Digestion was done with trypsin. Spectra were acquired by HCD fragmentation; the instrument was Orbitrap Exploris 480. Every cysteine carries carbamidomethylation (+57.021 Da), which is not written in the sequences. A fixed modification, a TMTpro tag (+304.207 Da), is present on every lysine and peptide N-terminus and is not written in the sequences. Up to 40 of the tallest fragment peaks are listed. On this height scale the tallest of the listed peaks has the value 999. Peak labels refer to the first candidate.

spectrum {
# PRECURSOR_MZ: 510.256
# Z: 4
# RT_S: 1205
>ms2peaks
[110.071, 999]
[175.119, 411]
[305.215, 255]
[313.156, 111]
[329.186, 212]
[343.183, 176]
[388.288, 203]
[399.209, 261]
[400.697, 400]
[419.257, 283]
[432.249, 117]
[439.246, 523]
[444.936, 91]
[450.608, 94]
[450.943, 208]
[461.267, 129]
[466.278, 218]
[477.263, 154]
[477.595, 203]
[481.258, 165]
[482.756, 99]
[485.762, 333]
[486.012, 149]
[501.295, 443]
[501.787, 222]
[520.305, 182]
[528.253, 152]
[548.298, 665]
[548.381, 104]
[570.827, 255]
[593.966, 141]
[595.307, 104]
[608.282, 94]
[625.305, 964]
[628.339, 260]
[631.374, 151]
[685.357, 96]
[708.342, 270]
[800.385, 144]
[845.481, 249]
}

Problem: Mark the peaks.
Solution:
110.071,immonium H
175.119,y1
305.215,whole tag
313.156,y5^2
343.183,b3^2
399.209,y3
400.697,b4^2
419.257,b1
485.762,parent-H3PO4^4
486.012,parent-H3PO4^4 M+1
520.305,a2
528.253,y4
548.298,b2
570.827,y7-H3PO4^2
608.282,y5-NH3
625.305,y5
628.339,y8-H3PO4^2
685.357,b3
708.342,y6-H3PO4
800.385,b4

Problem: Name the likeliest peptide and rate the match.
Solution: NEHDKT(+79.97)PEHSR
Probability: 99%
Runners-up: none

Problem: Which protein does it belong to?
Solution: Paired amphipathic helix protein Sin3b (SIN3B, O75182), residues 257 to 267.

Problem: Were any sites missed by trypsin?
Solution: 1, on the C-terminal side of K5.

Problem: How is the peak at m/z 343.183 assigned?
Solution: Ion: b3^2. m/z: 343.183. Corresponds to the first 3 residues (NEH), charge 2+.